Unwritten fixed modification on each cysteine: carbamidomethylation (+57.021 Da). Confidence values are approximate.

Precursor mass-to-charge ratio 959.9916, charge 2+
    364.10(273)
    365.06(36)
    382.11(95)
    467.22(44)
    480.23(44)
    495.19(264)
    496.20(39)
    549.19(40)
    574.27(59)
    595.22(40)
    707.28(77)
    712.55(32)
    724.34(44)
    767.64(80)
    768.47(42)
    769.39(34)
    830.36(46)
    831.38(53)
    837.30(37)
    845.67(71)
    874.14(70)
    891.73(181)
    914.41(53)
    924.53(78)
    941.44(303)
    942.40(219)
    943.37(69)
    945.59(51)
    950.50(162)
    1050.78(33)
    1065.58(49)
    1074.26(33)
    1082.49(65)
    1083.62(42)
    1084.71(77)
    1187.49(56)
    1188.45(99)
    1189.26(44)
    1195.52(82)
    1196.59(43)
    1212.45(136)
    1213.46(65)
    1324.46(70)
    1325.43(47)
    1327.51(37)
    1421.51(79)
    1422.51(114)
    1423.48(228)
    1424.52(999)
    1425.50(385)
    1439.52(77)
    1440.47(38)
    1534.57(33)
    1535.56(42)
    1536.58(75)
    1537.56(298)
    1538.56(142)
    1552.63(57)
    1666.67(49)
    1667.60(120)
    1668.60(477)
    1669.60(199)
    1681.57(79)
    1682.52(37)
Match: HLMLPDFDLLEDIESK(+4)
Match probability: 0.99
Modified residues: a SILAC label on K16 | Chemical formula: C86H131[2H]4N19O28S | Protein: X-ray repair cross-complementing protein 5 (XRCC5, P13010) | Position in protein: 82-97 | Taxon: Homo sapiens | Observed mass: 1917.969 Da
Labelled peaks:
- 1424.52: y12
- 1668.60: y14
- 1425.50: y12+i
- 1537.56: y13
- 364.10: b3-H2O
- 495.19: b4
- 1669.60: y14+i
- 891.73: y15(2+)
- 950.50: y8
- 1538.56: y13+i
- 1212.45: y10
- 1422.51: b12-NH3
- 382.11: b3
- 1195.52: b10
- 1421.51: b12-H2O
- 1681.57: b14
- 1439.52: b12
- 1324.46: b11
- 1213.46: y10+i
- 1082.49: b9
- 574.27: b5-H2O
- 1552.63: b13
- 1065.58: y9
- 1325.43: b11+i
- 724.34: y6
- 467.22: a4
- 480.23: y4
- 1196.59: b10+i
- 1083.62: b9+i
- 595.22: y5
- 496.20: b4+i
- 1440.47: b12+i
- 1327.51: y11
- 837.30: y7
- 1682.52: b14+i
- 365.06: b3-H2O+i
- 1534.57: b13-H2O

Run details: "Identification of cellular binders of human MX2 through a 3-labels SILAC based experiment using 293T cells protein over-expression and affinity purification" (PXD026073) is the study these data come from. Species sampled: Homo sapiens. Recorded for this sample: strain: 293T; material: cell lysate; extract: streptavidin affinity purification. For digestion, trypsin was used. Spectra from LTQ Orbitrap Velos. Low-resolution MS/MS; allow 0.5 m/z on fragment masses.